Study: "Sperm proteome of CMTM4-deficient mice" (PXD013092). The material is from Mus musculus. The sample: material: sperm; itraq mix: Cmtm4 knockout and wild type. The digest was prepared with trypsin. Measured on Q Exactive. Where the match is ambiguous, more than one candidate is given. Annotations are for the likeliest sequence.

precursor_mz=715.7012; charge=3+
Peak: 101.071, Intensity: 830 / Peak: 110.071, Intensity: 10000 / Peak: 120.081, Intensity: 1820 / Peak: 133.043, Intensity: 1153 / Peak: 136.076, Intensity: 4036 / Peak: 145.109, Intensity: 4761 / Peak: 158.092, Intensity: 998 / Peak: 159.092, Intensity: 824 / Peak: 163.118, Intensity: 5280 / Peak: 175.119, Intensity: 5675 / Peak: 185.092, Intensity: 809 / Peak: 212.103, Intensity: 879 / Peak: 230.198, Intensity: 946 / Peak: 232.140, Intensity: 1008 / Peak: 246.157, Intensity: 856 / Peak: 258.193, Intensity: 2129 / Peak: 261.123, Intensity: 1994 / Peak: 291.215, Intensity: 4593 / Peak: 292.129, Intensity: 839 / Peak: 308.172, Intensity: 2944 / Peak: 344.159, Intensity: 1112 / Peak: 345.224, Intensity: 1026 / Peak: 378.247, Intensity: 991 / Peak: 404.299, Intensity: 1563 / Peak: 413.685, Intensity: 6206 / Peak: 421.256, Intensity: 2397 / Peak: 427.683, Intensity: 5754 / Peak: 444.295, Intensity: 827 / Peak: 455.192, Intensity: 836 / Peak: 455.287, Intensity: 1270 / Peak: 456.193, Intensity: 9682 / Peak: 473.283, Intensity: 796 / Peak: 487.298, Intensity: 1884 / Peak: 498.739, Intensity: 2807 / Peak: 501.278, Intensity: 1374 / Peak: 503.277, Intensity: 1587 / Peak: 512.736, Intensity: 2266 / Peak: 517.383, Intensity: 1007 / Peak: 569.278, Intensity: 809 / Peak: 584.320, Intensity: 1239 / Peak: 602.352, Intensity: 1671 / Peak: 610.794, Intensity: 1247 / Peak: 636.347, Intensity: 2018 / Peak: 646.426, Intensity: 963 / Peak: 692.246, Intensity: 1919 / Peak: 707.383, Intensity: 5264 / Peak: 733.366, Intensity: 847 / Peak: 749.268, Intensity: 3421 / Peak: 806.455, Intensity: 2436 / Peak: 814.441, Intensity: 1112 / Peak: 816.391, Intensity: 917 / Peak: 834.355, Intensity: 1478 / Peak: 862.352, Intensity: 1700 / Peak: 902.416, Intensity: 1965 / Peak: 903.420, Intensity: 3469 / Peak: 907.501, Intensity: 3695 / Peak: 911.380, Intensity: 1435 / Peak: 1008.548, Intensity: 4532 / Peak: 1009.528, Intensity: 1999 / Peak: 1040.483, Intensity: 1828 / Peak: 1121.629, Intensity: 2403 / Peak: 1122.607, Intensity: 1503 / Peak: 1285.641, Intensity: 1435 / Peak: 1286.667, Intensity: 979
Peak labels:
110.07  H immonium
456.19  b7++
427.68  b6++
175.12  y1
707.38  y6
145.11  intact tag
1008.55  y9
136.08  Y immonium
907.50  y8
308.17  int. HGL
806.46  y7
1121.63  y10
421.26  int. HGLL
512.74  b8++
636.35  y5
911.38  b7
610.79  b10-H2O++
133.04  C(cam) immonium
345.22  y3
232.14  y2
158.09  y1-NH3
292.13  int. YQ
101.07  Q immonium
569.28  b9++
473.28  y4
What it could be:
- (+144.10)-C(+57.02)VN(-17.03)SEHGLLTTVAYQLGR, 70%
Measured neutral mass: 2144.082 Da